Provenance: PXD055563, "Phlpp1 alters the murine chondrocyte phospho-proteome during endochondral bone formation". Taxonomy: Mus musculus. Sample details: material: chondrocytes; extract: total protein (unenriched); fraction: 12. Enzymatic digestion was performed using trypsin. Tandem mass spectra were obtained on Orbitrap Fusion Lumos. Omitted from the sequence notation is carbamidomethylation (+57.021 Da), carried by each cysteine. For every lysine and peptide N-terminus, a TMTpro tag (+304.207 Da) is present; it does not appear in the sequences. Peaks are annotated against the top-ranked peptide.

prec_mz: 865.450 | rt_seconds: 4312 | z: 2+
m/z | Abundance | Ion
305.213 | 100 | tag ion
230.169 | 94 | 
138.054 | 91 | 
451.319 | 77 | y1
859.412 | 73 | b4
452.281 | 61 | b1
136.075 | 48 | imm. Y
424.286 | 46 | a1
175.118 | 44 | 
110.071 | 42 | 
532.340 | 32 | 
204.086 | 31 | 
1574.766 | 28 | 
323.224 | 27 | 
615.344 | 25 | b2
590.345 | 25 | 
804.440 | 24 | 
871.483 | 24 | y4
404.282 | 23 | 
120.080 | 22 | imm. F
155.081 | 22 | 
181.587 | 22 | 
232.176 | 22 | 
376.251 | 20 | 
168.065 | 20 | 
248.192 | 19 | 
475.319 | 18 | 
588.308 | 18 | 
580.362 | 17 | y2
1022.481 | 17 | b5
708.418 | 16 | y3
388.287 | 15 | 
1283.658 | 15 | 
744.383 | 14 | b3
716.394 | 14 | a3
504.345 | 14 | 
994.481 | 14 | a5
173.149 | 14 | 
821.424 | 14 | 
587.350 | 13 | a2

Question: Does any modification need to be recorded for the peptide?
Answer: No, none.

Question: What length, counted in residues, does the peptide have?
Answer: Peptide length = 8 residues.

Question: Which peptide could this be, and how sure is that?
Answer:
* FYEDYQEK - 0.99

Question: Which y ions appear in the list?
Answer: y1, y2, y3 and y4.

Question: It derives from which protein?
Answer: ATPase family gene 2 protein homolog A (Afg2a, Q3UMC0), residues 880 to 887.